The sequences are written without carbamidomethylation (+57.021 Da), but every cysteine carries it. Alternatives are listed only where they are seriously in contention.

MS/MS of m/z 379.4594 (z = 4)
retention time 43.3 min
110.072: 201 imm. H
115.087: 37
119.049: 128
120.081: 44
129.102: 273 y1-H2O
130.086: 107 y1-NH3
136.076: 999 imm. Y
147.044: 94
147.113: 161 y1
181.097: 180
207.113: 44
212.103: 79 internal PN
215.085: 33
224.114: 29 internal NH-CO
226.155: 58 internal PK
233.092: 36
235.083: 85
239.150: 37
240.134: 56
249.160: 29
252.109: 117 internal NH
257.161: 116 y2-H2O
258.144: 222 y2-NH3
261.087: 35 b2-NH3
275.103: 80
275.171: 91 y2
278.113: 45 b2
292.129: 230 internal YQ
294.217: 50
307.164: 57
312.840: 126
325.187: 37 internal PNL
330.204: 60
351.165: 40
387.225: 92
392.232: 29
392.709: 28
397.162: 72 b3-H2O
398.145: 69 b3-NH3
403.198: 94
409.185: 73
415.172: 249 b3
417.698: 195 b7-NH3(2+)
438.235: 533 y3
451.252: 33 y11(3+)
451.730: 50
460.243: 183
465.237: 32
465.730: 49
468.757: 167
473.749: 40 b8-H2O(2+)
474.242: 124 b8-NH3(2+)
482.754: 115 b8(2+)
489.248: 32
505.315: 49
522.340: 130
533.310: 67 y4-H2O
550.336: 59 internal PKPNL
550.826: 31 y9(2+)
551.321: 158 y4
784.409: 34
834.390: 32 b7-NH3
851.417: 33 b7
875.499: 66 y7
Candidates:
1. YNHPKPNLLYQK | almost certain
Mods: none | Theoretical neutral mass: 1513.8041 Da | Precursor mass error: +2.9 ppm | Intensity explained: 67% | Backbone bonds with an ion: 9 of 11

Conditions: Source species: Homo sapiens. The sample: strain: HEK293T; material: cells. Digest: trypsin. Precursors were fragmented using HCD.